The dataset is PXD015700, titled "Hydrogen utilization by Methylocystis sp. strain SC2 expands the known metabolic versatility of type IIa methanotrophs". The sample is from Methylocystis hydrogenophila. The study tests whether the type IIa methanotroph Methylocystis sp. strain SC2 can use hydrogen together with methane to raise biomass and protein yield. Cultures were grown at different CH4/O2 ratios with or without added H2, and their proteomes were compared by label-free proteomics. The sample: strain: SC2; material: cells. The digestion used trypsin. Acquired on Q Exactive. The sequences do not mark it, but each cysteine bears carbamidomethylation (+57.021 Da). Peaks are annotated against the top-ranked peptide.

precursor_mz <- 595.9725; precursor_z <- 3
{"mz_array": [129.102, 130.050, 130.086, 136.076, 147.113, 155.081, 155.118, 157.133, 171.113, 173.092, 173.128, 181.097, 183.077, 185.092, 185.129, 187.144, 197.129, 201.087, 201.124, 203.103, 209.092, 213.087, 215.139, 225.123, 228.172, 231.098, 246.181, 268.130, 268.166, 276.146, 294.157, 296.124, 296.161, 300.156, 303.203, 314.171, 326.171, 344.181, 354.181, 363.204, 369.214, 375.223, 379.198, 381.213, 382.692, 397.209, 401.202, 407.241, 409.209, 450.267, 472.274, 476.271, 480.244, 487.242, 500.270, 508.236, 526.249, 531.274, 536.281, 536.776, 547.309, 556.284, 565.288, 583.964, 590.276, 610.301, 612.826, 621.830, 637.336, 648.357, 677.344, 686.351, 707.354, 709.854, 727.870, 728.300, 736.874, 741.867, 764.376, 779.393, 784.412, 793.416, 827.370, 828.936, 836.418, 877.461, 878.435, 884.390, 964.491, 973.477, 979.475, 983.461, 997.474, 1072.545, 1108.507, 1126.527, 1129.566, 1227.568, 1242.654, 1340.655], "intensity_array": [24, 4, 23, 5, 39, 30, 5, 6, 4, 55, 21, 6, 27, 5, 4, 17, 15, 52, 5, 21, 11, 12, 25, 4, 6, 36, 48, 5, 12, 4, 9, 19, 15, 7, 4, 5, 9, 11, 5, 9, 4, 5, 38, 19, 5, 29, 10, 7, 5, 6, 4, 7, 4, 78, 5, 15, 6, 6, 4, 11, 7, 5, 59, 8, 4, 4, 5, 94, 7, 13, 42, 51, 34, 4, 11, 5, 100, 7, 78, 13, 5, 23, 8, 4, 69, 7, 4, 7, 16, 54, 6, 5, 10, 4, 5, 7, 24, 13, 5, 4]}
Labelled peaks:
736.87  y14++
621.83  y12++
487.24  y9++
836.42  y8
565.29  y11++
173.09  a2
973.48  y9
201.09  b2
686.35  y13++
246.18  y2
677.34  y13-H2O++
147.11  y1
231.10  int(TE)
397.21  b4-H2O
183.08  b2-H2O
215.14  int(LT)
1129.57  y11
129.10  y1-H2O
793.42  y15++
130.09  y1-NH3
203.10  int(TE-CO)
187.14  int(LT-CO)
197.13  int(LT-H2O)
296.16  b3-H2O
779.39  y7
648.36  y6
213.09  int(TE-H2O)
727.87  y14-H2O++
344.18  int(LTE)
536.78  y10++
401.20  int(TEIG)
326.17  int(LTE-H2O)
294.16  int(GVH)
547.31  y5
476.27  y4
407.24  int(IGVH)
300.16  int(EIG)
157.13  int(AL-CO)
526.25  b5-H2O
228.17  y2-H2O
1242.65  y12
784.41  y15-H2O++
375.22  y3
314.17  b3
556.28  y11-H2O++
612.83  y12-H2O++
185.13  int(AL)
828.94  y16++
171.11  int(IG)
1072.55  y10
Sequences that fit:
- EALTEIGVHGMTATEVK, 99%
Modified residues: none; Calculated monoisotopic mass: 1784.8978 Da; Error: -1.2 ppm; Explained intensity: 70%; Cleavages seen: 16 of 16; Order not fixed by the main ion series: none
Probable co-eluting peptide: EPSLGPCFGVK (2+), giving y3 303.20, y5 610.30, y6 707.35, y7 764.38, y8 877.46, y9 964.49